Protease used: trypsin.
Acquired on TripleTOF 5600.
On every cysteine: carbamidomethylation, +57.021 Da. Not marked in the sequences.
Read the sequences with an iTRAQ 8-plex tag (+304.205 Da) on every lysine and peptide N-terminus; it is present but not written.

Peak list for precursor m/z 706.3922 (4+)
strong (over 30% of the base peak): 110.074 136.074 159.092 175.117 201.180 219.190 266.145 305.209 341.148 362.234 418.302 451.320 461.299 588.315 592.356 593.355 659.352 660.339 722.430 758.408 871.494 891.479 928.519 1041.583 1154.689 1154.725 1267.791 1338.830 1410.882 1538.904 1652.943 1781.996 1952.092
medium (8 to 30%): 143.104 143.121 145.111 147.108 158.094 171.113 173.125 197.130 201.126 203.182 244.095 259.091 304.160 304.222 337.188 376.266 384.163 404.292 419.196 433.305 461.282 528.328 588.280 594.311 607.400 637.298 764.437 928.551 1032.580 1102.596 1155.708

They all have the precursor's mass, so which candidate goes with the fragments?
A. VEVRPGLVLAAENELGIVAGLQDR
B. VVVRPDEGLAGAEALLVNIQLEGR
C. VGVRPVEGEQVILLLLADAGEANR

VEVRPGLVLAAENELGIVAGLQDR, candidate A.

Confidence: 0.99
Peak assignments:
* 158.09 = y1-NH3
* 175.12 = y1
* 266.15 = y4++
* 305.21 = whole tag
* 528.33 = b7++
* 659.35 = y6
* 758.41 = y7
* 871.49 = y8
* 928.52 = y9
* 1041.58 = y10
* 1154.73 = b8
* 1267.79 = b9
* 1338.83 = b10
* 1538.90 = b12
* 1652.94 = b13
* 1782.00 = b14
* 1952.09 = b16